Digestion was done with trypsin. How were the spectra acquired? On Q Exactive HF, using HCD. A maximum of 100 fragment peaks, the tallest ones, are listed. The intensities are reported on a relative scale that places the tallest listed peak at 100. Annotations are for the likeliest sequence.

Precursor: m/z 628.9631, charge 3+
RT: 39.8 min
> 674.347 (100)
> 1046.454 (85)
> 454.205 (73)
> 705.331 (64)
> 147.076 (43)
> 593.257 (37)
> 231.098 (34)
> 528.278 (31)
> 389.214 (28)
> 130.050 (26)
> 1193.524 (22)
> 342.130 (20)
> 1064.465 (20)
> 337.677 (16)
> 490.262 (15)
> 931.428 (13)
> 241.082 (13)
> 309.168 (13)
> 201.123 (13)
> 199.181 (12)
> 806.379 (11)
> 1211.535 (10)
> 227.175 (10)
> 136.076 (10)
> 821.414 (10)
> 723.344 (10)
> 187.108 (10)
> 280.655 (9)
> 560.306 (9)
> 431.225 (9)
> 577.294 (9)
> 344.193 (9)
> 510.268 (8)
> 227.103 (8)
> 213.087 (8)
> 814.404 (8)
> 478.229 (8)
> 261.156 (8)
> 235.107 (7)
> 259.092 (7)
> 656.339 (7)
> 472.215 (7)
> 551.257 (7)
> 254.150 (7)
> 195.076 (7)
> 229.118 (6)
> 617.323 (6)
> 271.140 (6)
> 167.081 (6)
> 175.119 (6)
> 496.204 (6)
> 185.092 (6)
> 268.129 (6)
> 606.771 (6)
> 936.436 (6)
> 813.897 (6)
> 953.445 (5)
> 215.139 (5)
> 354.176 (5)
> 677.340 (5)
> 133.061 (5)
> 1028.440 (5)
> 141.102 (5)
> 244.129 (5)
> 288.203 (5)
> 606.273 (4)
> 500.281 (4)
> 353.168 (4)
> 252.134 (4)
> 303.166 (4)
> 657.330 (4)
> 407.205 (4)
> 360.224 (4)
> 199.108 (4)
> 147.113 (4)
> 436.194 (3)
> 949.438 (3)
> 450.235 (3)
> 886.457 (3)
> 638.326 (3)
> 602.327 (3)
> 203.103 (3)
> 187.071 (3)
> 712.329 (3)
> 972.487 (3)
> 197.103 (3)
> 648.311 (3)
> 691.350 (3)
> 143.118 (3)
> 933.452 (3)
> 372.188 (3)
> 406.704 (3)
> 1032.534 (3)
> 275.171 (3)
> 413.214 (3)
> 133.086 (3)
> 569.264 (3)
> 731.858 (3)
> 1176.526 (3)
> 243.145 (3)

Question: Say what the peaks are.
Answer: y1+ = 147.076 | y2+ = 389.214 | y3+ = 490.262 | y4+ = 577.294 | y5+ = 674.347 | y5++ = 337.677 | y6+ = 821.414 | y7+ = 936.436 | y14++ = 813.897 | b2+ = 259.092 | b4+ = 472.215 | b5+ = 569.264 | b7+ = 723.344 | b9+ = 949.438 | b10+ = 1064.465 | b11+ = 1211.535 | b11++ = 606.273 | y1-NH3+ = 130.050 | y2-NH3+ = 372.188 | y5-H2O+ = 656.339 | b2-H2O+ = 241.082 | b4-H2O+ = 454.205 | b5-H2O+ = 551.257 | b6-H2O+ = 648.311 | b7-H2O+ = 705.331 | b7-H2O++ = 353.168 | b9-H2O+ = 931.428 | b10-H2O+ = 1046.454 | b11-H2O+ = 1193.524 | a2+ = 231.098 | int. PS-H2O = 167.081 | int. PS = 185.092 | int. EG = 187.071 | int. PE-CO = 199.108 | int. PE = 227.103 | int. PPG = 252.134 | int. PED = 342.130 | int. TK[+114.0429] = 344.193 | int. STK[+114.0429]-H2O = 413.214 | int. STK[+114.0429] = 431.225 | int. PPGPE = 478.229 | int. PGPED = 496.204 | int. PSTK[+114.0429] = 528.278 | int. PPGPED = 593.257 | b11++ 13C = 606.771 | y14++ 13C = 814.404

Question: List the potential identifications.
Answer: EEGRPPGPEDFPSTK[+114.0429]Q
Chance of being right: 99%
Lower-ranked matches: none

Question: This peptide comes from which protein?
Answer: Protein pat-12 (pat-12, Q95QA6), residues 22 to 37.

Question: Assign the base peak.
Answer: m/z 674.347 is y5+: the last 5 residues (PSTKQ), charge 1+.